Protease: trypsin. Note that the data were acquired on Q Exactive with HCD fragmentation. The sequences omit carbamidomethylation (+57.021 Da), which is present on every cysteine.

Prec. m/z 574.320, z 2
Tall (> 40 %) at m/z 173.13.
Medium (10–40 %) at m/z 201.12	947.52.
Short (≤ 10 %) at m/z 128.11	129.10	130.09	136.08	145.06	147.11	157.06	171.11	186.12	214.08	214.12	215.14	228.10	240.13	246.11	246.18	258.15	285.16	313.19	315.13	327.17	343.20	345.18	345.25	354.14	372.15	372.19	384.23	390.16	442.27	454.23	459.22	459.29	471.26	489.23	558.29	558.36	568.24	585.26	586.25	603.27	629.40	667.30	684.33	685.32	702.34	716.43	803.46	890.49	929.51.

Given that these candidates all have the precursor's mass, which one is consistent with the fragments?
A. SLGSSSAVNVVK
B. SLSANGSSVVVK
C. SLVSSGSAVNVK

Best fit: A

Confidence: 0.99
Peak labels:
ion	m/z
y1-H2O	129.10
y1-NH3	130.09
GS internal	145.06
y1	147.11
LG internal	171.11
a2	173.13
VN-CO internal	186.12
b2	201.12
VN internal	214.12
SSA-H2O internal	228.10
b3-H2O	240.13
SSA internal	246.11
y2	246.18
b3	258.15
AVN internal	285.16
VNV internal	313.19
b4-H2O	327.17
b4	345.18
y3	345.25
SAVN internal	372.19
AVNV internal	384.23
y4-NH3	442.27
y4	459.29
y5	558.36
y6	629.40
y7	716.43
y8	803.46
y9	890.49
y10-H2O	929.51
y10	947.52